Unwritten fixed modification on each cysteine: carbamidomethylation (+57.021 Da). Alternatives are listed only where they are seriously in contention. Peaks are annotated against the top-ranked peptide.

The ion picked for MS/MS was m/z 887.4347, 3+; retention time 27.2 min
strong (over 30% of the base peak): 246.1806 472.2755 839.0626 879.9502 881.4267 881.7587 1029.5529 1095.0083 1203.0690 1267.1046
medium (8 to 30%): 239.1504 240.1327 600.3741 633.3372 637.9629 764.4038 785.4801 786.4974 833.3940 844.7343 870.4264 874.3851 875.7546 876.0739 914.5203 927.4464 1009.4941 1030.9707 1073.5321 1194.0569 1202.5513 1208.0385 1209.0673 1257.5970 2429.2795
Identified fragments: y2 at 246.1806; y4 at 472.2755; y5 at 600.3741; y7 at 785.4801; y8 at 914.5203; y9 at 1029.5529; y13^2 at 764.4038; y17^2 at 1009.4941; y18^2 at 1073.5321; y20^2 at 1202.5513; y21^3 at 844.7343; b17^2 at 1030.9707; b18^2 at 1095.0083; b20^2 at 1208.0385; b21^2 at 1257.5970; y20-NH3^2 at 1194.0569; b2-H2O at 239.1504; b2-NH3 at 240.1327; p-H2O^3 at 881.4267; p-NH3^3 at 881.7587
Rank 1: KQEEQMETEQQNKDEGKKPEVK (99%)
Chemical formula: C109H182N32O43S
Theoretical neutral mass: 2659.2759 Da
Error: +2.4 ppm
Share of listed intensity explained: 61%
Neutral mass: 2659.282 Da
Residues whose order the peaks leave open: M6-E9, Q10-K13, G16-K17, P19-E20

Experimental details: Sample from Homo sapiens. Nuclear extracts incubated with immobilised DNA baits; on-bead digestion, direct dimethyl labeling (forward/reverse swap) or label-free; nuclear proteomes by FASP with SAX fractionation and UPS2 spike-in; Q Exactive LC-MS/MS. Recorded for this sample: material: peripheral blood mononuclear cell nuclear extract; treatment: none (nuclear proteome); extract: nuclear extract, FASP digest; method: label-free, UPS2 spike-in. Digestion enzyme: trypsin. Fragmented by HCD.